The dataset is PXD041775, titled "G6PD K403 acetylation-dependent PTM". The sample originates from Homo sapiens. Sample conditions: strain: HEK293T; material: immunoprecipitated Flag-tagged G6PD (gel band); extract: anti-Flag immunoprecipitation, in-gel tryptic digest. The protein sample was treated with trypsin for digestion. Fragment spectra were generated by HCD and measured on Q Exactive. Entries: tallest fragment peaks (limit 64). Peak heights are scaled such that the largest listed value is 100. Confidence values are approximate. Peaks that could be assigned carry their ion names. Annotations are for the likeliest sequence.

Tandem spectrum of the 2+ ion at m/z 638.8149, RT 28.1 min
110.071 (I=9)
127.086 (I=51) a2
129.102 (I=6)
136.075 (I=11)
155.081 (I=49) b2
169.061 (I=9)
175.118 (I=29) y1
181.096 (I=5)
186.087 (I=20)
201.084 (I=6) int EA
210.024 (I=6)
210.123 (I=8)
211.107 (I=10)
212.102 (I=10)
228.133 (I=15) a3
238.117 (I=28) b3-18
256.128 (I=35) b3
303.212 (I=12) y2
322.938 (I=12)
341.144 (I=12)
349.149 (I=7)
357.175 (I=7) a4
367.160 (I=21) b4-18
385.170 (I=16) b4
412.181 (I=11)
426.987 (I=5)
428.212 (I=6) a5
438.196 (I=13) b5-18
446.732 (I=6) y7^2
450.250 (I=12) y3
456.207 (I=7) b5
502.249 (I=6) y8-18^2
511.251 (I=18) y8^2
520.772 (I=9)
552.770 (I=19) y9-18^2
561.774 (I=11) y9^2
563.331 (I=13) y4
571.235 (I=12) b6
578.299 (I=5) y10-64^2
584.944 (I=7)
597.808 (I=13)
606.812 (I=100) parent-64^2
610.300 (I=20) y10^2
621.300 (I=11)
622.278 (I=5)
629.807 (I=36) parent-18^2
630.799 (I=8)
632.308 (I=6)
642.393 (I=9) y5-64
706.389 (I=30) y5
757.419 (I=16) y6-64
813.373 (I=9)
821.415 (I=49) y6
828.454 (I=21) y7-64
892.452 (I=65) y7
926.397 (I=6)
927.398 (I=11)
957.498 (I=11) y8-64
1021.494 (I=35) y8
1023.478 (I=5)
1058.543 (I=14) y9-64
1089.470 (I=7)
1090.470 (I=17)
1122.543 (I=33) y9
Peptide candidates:
* GPTEADE(+14.02)LM(+15.99)KR, highly likely, 90%
Calculated monoisotopic mass: 1275.6129 Da
Bonds covered: 10 of 10
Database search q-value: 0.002
Protein match: Glucose-6-phosphate 1-dehydrogenase (G6PD, P11413)
Observed mass: 1275.615 Da